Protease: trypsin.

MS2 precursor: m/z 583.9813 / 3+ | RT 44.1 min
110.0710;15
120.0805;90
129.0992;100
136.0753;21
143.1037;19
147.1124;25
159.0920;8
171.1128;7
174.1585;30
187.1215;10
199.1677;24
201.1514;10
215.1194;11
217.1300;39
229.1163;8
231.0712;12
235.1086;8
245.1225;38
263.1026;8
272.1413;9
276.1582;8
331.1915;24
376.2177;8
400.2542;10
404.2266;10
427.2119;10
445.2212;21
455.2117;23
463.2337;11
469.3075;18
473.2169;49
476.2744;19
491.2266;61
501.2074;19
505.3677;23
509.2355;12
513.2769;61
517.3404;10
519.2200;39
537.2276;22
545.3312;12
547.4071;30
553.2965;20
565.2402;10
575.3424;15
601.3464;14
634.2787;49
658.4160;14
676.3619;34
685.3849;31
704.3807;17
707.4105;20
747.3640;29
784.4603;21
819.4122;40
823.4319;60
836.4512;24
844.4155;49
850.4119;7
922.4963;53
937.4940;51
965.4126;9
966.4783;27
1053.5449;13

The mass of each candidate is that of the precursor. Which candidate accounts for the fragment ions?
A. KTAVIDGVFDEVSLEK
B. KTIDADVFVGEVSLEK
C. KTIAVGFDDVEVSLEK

Result: A, KTAVIDGVFDEVSLEK.

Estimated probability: 99%
Annotation:
y1 +K 147.1124
y2 +E 276.1582
y4 +SL 476.2744
y5 +V 575.3424
y6 +E 704.3807
y7 +D 819.4122
y8 +F 966.4783
b4 400.2542
b7 +IDG 685.3849
b8 +V 784.4603
Imm-F 120.0805